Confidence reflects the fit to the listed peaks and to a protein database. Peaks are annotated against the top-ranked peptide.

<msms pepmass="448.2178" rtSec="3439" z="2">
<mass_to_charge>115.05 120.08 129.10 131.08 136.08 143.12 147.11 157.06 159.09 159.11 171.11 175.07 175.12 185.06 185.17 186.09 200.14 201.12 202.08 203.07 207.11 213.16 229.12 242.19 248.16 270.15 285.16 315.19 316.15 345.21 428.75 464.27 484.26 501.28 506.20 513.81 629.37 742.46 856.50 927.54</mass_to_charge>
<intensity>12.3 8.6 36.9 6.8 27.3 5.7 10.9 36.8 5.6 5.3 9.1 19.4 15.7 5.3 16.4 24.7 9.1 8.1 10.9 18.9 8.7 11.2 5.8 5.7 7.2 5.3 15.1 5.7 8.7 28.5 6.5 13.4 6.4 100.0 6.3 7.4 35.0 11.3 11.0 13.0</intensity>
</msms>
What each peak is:
147.11 → y1
248.16 → y2
345.21 → y3
202.08 → b2
129.10 → y1-18
185.06 → b2-17
136.08 → Imm-Y
159.09 → Imm-W
What it could be:
#1 SNYWPTK: 0.55

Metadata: Source organism: Dreissena rostriformis bugensis. The sample: material: digestive gland. The peptides result from digestion with trypsin. Instrument: Q Exactive HF-X.